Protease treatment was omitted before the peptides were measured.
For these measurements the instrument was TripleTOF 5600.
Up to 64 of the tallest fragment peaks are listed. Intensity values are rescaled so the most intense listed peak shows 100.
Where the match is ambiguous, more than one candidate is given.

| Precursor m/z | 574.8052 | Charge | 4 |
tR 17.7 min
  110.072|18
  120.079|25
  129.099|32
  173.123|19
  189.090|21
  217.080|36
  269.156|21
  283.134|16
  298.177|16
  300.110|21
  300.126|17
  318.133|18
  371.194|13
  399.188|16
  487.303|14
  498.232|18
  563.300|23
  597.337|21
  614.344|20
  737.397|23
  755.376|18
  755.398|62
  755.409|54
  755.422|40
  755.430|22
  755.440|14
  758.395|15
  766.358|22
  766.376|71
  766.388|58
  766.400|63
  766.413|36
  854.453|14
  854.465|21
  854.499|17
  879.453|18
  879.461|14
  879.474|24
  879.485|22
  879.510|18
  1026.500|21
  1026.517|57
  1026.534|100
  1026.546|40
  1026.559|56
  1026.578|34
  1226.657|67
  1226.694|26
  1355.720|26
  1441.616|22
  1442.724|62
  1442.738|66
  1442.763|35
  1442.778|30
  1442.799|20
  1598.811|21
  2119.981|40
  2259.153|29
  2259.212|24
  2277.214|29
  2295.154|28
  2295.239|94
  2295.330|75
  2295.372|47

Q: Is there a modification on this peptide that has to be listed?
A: Negative.

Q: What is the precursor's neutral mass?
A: 2295.192 Da, the result of (m/z minus 1.00728) times 4.

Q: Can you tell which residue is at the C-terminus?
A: L/I (leucine or isoleucine).

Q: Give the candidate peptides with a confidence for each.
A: NGKPVTTGVSETVFLPREDHL, probability 99%

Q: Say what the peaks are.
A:
* 110.072 = Imm-H
* 120.079 = Imm-F
* 269.156 = y(2)
* 283.134 = b(3)-NH3
* 298.177 = internal-PVT
* 318.133 = internal-SET
* 498.232 = internal-PRED
* 563.300 = y(9)++
* 597.337 = b(6)
* 737.397 = b(8)-H2O
* 755.409 = b(8)
* 766.388 = y(6)
* 854.465 = b(9)
* 879.474 = y(7)
* 1026.534 = y(8)
* 1226.657 = y(10)
* 1355.720 = y(11)
* 1442.724 = y(12)
* 1598.811 = y(14)

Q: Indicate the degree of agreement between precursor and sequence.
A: Computed m/z 574.8038, giving +2.5 ppm error.

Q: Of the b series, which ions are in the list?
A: b6, b8 and b9.

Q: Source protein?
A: HLA class II histocompatibility antigen, DR alpha chain (HLA-DRA, P01903), residues 149 to 169.

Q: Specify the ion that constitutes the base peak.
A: What appears at m/z 1026.534 is y(8), namely the last 8 residues (FLPREDHL), charge 1+.